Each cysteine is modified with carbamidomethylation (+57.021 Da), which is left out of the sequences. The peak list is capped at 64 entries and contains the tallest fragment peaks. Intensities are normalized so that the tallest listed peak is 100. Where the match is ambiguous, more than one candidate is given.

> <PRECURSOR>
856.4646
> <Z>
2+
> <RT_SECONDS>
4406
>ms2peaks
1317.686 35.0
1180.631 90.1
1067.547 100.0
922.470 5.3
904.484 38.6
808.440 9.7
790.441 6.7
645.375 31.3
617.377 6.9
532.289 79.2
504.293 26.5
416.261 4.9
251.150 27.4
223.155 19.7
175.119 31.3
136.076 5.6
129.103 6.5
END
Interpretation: [Gln->pyro-Glu]-QAIVHLYNSTSVLQR
ID confidence: very high
Other contenders: none
Monoisotopic mass: 1710.9053 Da
Precursor mass error: +5.4 ppm
Explained intensity: 99%
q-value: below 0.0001
Neutral mass: 1710.915 Da
Order not fixed by the main ion series: Q1-V4, S9-V12, L13-Q14
What each peak is: 175.119 y_1+; 416.261 y_3+; 790.441 y_7+; 904.484 y_8+; 1067.547 y_9+; 1180.631 y_10+; 1317.686 y_11+; 532.289 b_5+; 645.375 b_6+; 808.440 b_7+; 922.470 b_8+; 504.293 a_5+; 617.377 a_6+; 223.155 int. HL-CO; 251.150 int. HL; 136.076 immonium Y

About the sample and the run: Sample from Microbacterium sp. Enzyme: trypsin. Acquisition instrument: Q Exactive HF.